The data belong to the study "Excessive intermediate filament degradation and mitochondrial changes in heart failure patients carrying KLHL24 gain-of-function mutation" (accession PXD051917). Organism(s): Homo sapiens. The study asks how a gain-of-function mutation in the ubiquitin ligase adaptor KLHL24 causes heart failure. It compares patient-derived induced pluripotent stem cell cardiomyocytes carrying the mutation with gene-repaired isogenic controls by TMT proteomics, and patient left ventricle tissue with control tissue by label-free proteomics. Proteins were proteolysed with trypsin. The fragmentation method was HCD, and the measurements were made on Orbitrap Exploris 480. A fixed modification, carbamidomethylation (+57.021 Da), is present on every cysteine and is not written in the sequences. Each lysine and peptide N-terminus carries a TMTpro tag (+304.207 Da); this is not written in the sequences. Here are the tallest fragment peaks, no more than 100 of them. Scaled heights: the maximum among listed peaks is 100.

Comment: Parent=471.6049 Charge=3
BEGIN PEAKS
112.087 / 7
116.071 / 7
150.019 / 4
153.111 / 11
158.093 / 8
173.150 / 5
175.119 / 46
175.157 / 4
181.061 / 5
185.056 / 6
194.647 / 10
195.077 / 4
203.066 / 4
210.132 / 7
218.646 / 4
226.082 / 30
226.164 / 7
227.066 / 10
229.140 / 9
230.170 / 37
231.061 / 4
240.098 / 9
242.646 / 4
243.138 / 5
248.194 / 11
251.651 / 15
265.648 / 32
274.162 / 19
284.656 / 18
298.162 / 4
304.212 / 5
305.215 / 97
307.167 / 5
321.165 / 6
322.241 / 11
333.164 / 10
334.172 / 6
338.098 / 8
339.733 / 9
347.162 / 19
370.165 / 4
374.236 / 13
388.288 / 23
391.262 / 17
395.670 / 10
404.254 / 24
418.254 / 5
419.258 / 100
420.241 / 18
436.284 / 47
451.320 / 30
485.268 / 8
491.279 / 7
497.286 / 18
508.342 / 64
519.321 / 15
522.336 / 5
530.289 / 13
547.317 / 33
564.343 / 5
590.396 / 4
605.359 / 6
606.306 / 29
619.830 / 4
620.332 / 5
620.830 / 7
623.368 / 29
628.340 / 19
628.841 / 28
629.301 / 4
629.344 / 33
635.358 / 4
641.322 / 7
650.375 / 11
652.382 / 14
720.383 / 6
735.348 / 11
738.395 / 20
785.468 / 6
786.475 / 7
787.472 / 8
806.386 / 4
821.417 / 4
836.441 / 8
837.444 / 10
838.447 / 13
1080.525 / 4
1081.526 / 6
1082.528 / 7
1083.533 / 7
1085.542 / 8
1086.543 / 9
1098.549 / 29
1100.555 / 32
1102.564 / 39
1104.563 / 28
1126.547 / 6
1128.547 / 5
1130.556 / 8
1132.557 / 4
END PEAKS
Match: DADEAKR (prob. 90%)
Mods: only the fixed ones; Error: +0.9 ppm; Order not fixed by the main ion series: none
Labelled peaks:
R-NH3 immonium: 112.087
y(1)-NH3: 158.093
y(1): 175.119
y(2)(2+): 304.212
tag ion: 305.215
y(3)(2+): 339.733
y(4)(2+): 404.254
b(1): 420.241
b(2): 491.279
y(6)(2+): 497.286
y(2)-NH3: 590.396
b(3): 606.306
b(4): 735.348
b(5): 806.386